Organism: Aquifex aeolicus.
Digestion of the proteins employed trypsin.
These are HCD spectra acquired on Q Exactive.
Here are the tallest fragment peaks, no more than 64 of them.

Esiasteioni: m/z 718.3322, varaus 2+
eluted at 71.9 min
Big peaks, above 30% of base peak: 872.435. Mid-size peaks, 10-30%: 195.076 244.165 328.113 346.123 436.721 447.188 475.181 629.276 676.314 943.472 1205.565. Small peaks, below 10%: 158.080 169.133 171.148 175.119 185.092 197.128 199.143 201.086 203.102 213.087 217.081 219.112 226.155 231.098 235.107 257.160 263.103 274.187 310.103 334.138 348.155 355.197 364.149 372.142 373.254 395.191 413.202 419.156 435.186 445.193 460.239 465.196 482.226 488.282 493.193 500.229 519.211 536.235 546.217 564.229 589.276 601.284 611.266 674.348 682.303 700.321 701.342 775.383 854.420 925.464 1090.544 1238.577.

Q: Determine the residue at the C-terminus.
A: Lysine, symbol K.

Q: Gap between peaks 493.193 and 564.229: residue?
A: They sit 71.036 apart, and that matches alanine (A) (residue mass 71.037).

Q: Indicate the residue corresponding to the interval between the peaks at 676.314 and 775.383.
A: gap=99.069; residue=valine (V); residue mass=99.068

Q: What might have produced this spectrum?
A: ETDFAPVSESEPK
Confidence: almost certain, 99%

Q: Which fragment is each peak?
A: internal PV-CO at 169.133 | internal PV at 197.128 | a2 at 203.102 | b2-H2O at 213.087 | internal TD at 217.081 | internal FA at 219.112 | y2-H2O at 226.155 | b2 at 231.098 | internal DF-CO at 235.107 | y2 at 244.165 | internal DF at 263.103 | b3-H2O at 328.113 | internal DFA at 334.138 | b3 at 346.123 | y3-H2O at 355.197 | internal TDF at 364.149 | internal PVSE at 413.202 | internal TDFA at 435.186 | y8²⁺ at 436.721 | y4 at 460.239 | a4 at 465.196 | b4-H2O at 475.181 | b4 at 493.193 | a5 at 536.235 | b5-H2O at 546.217 | b5 at 564.229 | internal PVSESE at 629.276 | y6 at 676.314 | y7 at 775.383 | y8-H2O at 854.420 | y8 at 872.435 | y9-H2O at 925.464 | y9 at 943.472 | y10 at 1090.544 | y11 at 1205.565

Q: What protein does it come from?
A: Succinate dehydrogenase flavoprotein subunit (frdA, O66855), residues 411 to 423.

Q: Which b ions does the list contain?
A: b2, b3, b4 and b5.